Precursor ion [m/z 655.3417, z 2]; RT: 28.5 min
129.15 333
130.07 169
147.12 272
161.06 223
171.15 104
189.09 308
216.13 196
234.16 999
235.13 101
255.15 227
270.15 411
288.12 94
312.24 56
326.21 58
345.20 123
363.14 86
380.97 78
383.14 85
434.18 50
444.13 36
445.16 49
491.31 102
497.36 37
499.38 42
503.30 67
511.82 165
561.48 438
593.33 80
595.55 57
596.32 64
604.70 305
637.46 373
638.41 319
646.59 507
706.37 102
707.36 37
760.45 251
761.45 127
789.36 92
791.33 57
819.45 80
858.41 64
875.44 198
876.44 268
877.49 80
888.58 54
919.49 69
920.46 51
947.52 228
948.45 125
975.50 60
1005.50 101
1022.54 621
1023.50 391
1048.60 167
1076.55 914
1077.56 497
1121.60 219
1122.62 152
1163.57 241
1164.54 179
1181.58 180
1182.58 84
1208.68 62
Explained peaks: 129.15 [y1-H2O] | 147.12 [y1] | 161.06 [a2] | 171.15 [b2-H2O] | 189.09 [b2] | 216.13 [y2-H2O] | 234.16 [y2] | 270.15 [b3-H2O] | 288.12 [b3] | 345.20 [y3-H2O] | 363.14 [y3] | 380.97 [y7^2+] | 434.18 [y4] | 491.31 [y5] | 511.82 [y9^2+] | 561.48 [y10^2+] | 604.70 [y11^2+] | 646.59 [precursor-H2O^2+] | 706.37 [b6] | 707.36 [b6 isotope] | 760.45 [y7] | 761.45 [y7 isotope] | 819.45 [b7] | 875.44 [y8] | 876.44 [b8] | 877.49 [b8 isotope] | 919.49 [a9] | 947.52 [b9] | 948.45 [b9 isotope] | 1005.50 [y9-NH3] | 1022.54 [y9] | 1023.50 [y9 isotope] | 1076.55 [b10] | 1077.56 [b10 isotope] | 1121.60 [y10] | 1122.62 [y10 isotope] | 1163.57 [b11] | 1164.54 [b11 isotope] | 1208.68 [y11]
Possible peptides:
1) TSVFDRLGAESK | 99%
Modifications: none | Formula: C56H92N16O20 | Precursor mass error: +1.1 ppm | Cleavages seen: 11 of 11 | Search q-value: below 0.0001 | Order taken from the database: none

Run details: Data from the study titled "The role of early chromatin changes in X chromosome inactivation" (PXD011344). The sample material stems from Mus musculus. Sample conditions: strain: TX1072 female embryonic stem cell line or derived clone; material: embryonic stem cell nuclear extract; extract: anti-FLAG immunoprecipitation, on-bead digest. The enzyme used for digestion was trypsin. Run on Orbitrap Fusion, fragmented with HCD. Fragment masses are of low resolution, good to about 0.5 m/z.